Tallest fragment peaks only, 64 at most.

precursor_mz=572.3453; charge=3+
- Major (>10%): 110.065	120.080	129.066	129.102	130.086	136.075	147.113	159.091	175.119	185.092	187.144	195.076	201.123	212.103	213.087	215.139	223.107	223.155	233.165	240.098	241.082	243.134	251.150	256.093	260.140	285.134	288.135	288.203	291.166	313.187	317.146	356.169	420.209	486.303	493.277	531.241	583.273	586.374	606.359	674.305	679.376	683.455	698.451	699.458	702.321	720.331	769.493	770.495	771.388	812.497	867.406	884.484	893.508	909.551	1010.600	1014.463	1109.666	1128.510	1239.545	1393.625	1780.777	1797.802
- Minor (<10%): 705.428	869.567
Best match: IEIHLVTPEGLRPLK 99%
Modified residues: none
Chemical formula: C79H135N21O21
Stretches of unproven order: I1-E2, I3-H4, G10-L14
What each peak is: 129.102 [y1-H2O]; 130.086 [y1-NH3]; 147.113 [y1]; 215.139 [a2]; 243.134 [b2]; 493.277 [b4]; 606.359 [b5]; 683.455 [y6]; 705.428 [b6]; 812.497 [y7]; 909.551 [y8]; 1010.600 [y9]; 1109.666 [y10]
Likely co-fragmented peptide: EQETWAFHQNFFHYEGSK, 4+, precursor 572.01. Ions: 291.166 [y3]; 420.209 [y4]; 583.273 [y5]; 720.331 [y6]; 1014.463 [y8]; 1128.510 [y9]; 1393.625 [y11]; 1797.802 [y14]

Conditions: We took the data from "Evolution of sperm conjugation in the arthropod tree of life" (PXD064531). Experimental condition: organism: Cuerna striata; material: spermatostyles (pooled from several males); extract: SDS-PAGE gel slice, in-gel tryptic digest; fraction: gel slice 2. Digestion protease: trypsin. The mass spectrometer used for acquisition was Orbitrap Fusion Lumos.